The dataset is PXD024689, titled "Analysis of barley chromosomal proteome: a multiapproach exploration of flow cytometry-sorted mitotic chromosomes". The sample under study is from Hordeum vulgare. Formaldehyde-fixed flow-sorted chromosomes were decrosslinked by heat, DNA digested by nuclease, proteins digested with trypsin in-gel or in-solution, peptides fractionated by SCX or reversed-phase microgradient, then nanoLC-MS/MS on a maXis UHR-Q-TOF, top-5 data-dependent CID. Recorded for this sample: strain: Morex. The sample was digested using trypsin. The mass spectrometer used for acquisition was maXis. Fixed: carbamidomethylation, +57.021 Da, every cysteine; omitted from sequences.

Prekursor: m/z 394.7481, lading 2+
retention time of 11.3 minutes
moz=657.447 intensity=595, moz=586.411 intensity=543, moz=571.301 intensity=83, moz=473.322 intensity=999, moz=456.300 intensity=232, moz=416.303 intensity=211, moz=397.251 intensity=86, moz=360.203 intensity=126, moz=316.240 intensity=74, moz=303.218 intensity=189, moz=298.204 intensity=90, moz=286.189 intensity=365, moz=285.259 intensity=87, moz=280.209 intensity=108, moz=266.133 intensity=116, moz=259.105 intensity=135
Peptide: MALGIKR (high, 99%)
Monoisotopic mass: 787.4738 Da
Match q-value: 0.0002
Stretches of unproven order: K6-R7
Peak assignments: y4 at 473.32; y6 at 657.45; y5 at 586.41; y2-NH3 at 286.19; y4-NH3 at 456.30; y3 at 416.30; y2 at 303.22